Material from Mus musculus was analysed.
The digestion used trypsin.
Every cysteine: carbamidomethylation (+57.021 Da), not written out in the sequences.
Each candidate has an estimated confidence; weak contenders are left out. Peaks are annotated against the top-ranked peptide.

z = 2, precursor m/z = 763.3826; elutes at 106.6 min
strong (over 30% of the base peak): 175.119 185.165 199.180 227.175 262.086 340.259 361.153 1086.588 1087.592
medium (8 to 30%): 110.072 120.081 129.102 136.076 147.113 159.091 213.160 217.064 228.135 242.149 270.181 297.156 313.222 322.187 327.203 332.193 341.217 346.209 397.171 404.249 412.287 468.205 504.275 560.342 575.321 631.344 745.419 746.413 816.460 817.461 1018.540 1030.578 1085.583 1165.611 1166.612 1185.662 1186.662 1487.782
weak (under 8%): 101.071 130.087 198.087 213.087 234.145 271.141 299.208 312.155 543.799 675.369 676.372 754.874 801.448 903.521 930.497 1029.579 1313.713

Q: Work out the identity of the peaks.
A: 147.113 [y1], 234.145 [y2], 404.249 [y4], 560.342 [y5], 903.521 [y8], 1018.540 [y9], 1165.611 [y10], 262.086 [b2], 361.153 [b3], 129.102 [y1-18], 130.087 [y1-17], 198.087 [b2-64], 297.156 [b3-64], 754.874 [precursor-17^2+], 120.081 [immonium F], 1166.612 [y10 isotope]

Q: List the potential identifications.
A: M[Oxidation]NVFDTELK[Formyl]GLSK 0.90

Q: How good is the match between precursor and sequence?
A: Calculation gives m/z 763.3820, hence an error of +0.8 ppm.

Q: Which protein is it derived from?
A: Sarcoplasmic/endoplasmic reticulum calcium ATPase 2 (Atp2a2, O55143), residues 452 to 464.

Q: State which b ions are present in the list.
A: b2 and b3.

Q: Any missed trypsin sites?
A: It has none.